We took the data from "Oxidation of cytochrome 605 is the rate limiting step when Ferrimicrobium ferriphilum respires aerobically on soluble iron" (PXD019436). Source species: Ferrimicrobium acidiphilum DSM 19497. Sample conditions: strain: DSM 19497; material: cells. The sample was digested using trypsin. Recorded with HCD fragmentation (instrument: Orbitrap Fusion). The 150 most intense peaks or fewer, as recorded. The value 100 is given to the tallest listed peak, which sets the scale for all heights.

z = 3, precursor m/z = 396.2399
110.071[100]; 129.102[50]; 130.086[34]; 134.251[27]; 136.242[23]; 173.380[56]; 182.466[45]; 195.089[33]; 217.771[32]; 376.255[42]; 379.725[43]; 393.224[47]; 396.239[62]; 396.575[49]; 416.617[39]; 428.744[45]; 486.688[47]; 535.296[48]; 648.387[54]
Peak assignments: 110.071 is immonium H, 129.102 is y1-H2O, 130.086 is y1-NH3, 195.089 is b2, 393.224 is b8 2+, 396.239 is precursor 3+, 396.575 is precursor 3+ M+1, 428.744 is b9 2+, 535.296 is b6, 648.387 is b7
Leading candidate: HGAVGLLHALAK
Assignment confidence: very likely, 90%
Calculated mass: 1185.6982 Da
Cleavages seen: 5 of 11
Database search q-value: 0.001
Source protein: Transposase DDE domain protein (FEAC_09420, A0A0D8FVD6)
Residues: 73-84
Species: Ferrimicrobium acidiphilum
Order taken from the database: H1-G2, A3-L6, L10-K12